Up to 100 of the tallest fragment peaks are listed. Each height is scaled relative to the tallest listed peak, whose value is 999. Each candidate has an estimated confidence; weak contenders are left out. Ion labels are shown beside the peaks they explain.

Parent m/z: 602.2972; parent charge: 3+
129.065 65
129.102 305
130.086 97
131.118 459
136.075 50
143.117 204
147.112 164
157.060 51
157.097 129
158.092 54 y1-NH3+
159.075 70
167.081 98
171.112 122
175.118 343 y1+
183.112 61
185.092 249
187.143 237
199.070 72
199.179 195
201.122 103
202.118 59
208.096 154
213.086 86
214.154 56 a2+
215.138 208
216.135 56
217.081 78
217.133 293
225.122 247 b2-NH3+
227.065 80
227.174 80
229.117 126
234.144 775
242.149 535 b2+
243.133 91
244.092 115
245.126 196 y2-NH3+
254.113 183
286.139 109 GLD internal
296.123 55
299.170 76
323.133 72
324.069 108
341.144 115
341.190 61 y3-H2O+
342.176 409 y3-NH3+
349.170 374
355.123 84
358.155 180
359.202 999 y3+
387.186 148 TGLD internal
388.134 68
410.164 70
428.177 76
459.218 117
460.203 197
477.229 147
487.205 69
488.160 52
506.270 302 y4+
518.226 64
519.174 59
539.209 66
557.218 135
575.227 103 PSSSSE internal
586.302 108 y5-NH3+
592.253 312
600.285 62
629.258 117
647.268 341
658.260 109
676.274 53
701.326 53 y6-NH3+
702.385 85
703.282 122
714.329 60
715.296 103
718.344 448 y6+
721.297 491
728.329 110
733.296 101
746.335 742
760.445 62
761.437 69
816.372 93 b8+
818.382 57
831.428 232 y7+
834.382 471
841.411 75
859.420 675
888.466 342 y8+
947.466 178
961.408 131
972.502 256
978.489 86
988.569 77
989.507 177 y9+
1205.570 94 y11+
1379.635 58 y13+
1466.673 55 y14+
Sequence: LQPSSSSETGLDPFPSR (99%)
Mods: none | Elemental formula: C77H121N21O29 | Calculated monoisotopic mass: 1803.8639 Da | Precursor error: +3.2 ppm | Precursor neutral mass: 1803.870 Da

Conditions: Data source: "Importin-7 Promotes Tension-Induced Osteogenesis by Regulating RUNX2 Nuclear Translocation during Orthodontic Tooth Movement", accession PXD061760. The analysed material came from Rattus norvegicus. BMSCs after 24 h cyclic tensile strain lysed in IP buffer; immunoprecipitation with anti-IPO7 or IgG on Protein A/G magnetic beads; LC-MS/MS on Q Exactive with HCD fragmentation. Experimental condition: material: bone marrow mesenchymal stem cells (lysate); pull-down: anti-IPO7 antibody; extract: immunoprecipitate. The peptides result from digestion with trypsin. What were the spectra measured on? Q Exactive. Fragments with a clear isotope pattern were recalculated as singly charged ions.